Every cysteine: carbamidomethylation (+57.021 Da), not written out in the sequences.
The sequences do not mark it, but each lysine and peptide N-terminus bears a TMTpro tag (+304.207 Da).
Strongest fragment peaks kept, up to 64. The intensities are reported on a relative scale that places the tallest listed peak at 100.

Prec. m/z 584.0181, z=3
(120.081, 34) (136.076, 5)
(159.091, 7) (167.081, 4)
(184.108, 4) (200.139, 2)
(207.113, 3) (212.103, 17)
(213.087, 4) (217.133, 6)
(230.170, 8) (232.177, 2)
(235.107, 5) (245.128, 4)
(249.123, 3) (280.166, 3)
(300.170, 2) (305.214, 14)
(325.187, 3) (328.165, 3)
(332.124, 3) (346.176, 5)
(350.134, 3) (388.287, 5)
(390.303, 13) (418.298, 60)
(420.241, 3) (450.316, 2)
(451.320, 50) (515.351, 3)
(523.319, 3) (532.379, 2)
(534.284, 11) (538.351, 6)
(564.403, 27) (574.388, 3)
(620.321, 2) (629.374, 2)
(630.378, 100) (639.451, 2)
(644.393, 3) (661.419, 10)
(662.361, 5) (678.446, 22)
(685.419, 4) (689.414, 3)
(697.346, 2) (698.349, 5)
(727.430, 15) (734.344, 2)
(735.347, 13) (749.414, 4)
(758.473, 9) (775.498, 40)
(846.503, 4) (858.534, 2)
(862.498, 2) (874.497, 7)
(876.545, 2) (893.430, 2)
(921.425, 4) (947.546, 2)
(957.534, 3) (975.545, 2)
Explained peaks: 630.38 [b3+], 418.30 [b1+], 451.32 [y1+], 775.50 [y4+], 120.08 [immonium F], 564.40 [y2+], 678.45 [y3+], 212.10 [internal-PN], 727.43 [b4+], 305.21 [tag ion], 390.30 [a1+], 661.42 [y3-NH3+], 758.47 [y4-NH3+], 874.50 [b5+], 217.13 [internal-PF-CO], 346.18 [internal-PFT], 245.13 [internal-PF], 846.50 [a5+], 213.09 [internal-PD], 184.11 [internal-PN-CO], 328.17 [internal-PFT-H2O], 957.53 [b6-H2O+], 325.19 [internal-PNL], 515.35 [b2+], 249.12 [internal-FT], 876.55 [y5+], 975.55 [b6+], 858.53 [y5-H2O+], 947.55 [a6+]
Candidates, best first: {"LPDPFTPNLK": 0.99}
Modified residues: only the fixed ones | Chemical formula: C70[13C]14H134N14[15N]4O21 | Monoisotopic mass: 1749.0322 Da | Mass error: +0.2 ppm | Explained intensity: 78% | Bonds covered: 9 of 9 | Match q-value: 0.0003 | Organism: Mus musculus
Another precursor seems to contribute: DAEDWFFSK (3+), giving 538.35 [y2+], 620.32 [b3+], 685.42 [y3+], 735.35 [b4+], 921.43 [b5+]

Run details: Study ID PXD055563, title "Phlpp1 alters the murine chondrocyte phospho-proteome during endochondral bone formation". The material is from Mus musculus. Recorded for this sample: material: chondrocytes; extract: total protein (unenriched); fraction: 04. Digest: trypsin. Instrument of acquisition: Orbitrap Fusion Lumos.